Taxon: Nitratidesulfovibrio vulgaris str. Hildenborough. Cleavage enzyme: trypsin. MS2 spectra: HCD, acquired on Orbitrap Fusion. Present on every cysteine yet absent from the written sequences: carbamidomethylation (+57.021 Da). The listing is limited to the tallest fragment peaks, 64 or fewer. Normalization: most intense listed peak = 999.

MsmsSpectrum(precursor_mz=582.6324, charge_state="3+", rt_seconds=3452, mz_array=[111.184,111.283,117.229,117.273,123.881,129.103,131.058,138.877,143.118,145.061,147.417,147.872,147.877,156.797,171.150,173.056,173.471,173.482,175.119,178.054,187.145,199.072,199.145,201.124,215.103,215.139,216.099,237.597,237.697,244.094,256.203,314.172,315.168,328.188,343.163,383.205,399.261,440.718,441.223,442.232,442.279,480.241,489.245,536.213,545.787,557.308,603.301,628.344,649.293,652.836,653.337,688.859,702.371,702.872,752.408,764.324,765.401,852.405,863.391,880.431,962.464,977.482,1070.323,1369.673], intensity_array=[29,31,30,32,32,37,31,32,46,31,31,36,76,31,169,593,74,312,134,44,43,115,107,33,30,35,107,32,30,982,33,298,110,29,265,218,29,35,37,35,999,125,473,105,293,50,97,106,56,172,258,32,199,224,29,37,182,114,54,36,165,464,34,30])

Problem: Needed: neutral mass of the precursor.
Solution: The expression (m/z − 1.00728) × 3 evaluates to 1744.875 Da.

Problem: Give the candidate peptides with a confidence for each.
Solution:
- DGAVVVDLPDHADPAVR [very strong]

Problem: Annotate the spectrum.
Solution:
a2: 145.061
internal VV-CO: 171.150
b2: 173.056
y1: 175.119
internal VV: 199.145
internal VD: 215.103
a3: 216.099
b3: 244.094
internal VVD: 314.172
a4: 315.168
internal VDL: 328.188
b4: 343.163
y7++: 383.205
y8++: 440.718
y8++ isotope: 441.223
b5: 442.232
y4: 442.279
y9-H2O++: 480.241
y9++: 489.245
internal PDHAD: 536.213
y10++: 545.787
y5: 557.308
y11++: 603.301
y6: 628.344
y12++: 652.836
y12++ isotope: 653.337
y13++: 702.371
y13++ isotope: 702.872
y7: 765.401
y8: 880.431
y9: 977.482

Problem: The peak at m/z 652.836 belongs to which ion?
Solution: Identity of m/z 652.836: y12++ - the last 12 residues (VDLPDHADPAVR), charge 2+.

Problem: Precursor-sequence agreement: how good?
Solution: The m/z should be 582.6321 in theory, so the error is +0.5 ppm.

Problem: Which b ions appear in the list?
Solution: b2, b3, b4 and b5.